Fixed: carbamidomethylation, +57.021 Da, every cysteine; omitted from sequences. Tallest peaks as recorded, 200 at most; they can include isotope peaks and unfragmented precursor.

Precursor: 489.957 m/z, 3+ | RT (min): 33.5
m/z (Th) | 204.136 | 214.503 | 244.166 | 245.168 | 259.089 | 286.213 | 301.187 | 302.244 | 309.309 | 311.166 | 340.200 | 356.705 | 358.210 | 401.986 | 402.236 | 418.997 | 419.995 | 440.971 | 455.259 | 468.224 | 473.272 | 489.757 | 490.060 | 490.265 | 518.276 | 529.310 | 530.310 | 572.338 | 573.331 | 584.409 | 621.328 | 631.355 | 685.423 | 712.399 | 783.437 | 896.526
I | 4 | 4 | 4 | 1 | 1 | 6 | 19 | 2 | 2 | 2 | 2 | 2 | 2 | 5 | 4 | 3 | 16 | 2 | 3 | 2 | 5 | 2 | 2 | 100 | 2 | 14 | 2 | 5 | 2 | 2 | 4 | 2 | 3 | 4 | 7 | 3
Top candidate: KGATPGK(lac)ALVATPGK - fair, 75%
Neutral mass: 1466.849 Da
Peak assignments: 204.136 y2 | 301.187 y3 | 402.236 y4 | 473.272 y5 | 572.338 y6 | 685.423 y7 | 358.210 b4 | 455.259 b5 | 712.399 b7 | 356.705 b7^2+ | 783.437 b8 | 896.526 b9 | 340.200 b4-H2O

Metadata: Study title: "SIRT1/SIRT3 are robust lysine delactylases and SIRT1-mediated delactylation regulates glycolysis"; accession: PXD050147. The sample was obtained from Homo sapiens. Conditions of this sample: strain: HepG2; material: cells; health: hepatoblastoma; genotype: SIRT1 knockout; extract: lysine lactylation peptide enrichment (pan anti-Kla). Peptides were generated by digestion with trypsin. Measured on Q Exactive HF (HCD).